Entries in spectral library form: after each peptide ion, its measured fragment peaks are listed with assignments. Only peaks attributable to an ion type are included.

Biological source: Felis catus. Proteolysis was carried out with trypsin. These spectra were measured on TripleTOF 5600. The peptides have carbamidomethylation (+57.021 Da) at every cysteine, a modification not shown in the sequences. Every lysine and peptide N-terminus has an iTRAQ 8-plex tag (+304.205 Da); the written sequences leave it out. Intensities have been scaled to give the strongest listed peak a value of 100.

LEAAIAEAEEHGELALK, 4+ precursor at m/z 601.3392
110.071 <25> imm H
173.092 <13> int EA-CO
195.089 <13> int HG
201.086 <20> int EA
249.099 <9> int EH-H2O
267.107 <9> int EH
305.210 <19> cleaved tag
324.131 <23> int EHG
390.297 <14> a1+
418.301 <32> b1+
451.316 <76> y1+
519.343 <15> a2+
547.333 <74> b2+
564.399 <16> y2+
590.377 <14> a3+
618.385 <68> b3+
661.419 <15> a4+
689.410 <100> b4+
748.516 <13> y4+
802.501 <13> b5+
934.584 <14> y6+
1654.822 <10> b13+
Estimated confidence: high, 99%

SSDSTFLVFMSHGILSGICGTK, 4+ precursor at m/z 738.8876
110.072 <57> imm H
133.043 <40> imm C(cam)
195.089 <27> int HG
305.214 <31> cleaved tag
451.324 <48> y1+
552.365 <27> y2+
594.312 <33> b3+
609.388 <73> y3+
663.331 <28> b4-H2O+
681.347 <25> b4+
764.370 <45> b5-H2O+
769.409 <64> y4+
782.374 <37> b5+
911.427 <34> b6-H2O+
929.444 <100> b6+
1042.521 <55> b7+
1141.605 <42> b8+
1288.697 <28> b9+
1700.808 <66> b13+
Estimated confidence: high, 99%

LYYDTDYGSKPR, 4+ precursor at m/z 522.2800
136.077 <100> imm Y
175.116 <10> y1+
255.146 <10> y2-NH3+
305.209 <22> cleaved tag
418.293 <47> b1+
581.359 <11> b2+
848.532 <16> y5+
1011.579 <9> y6+
1342.691 <9> y9+
Estimated confidence: high, 99%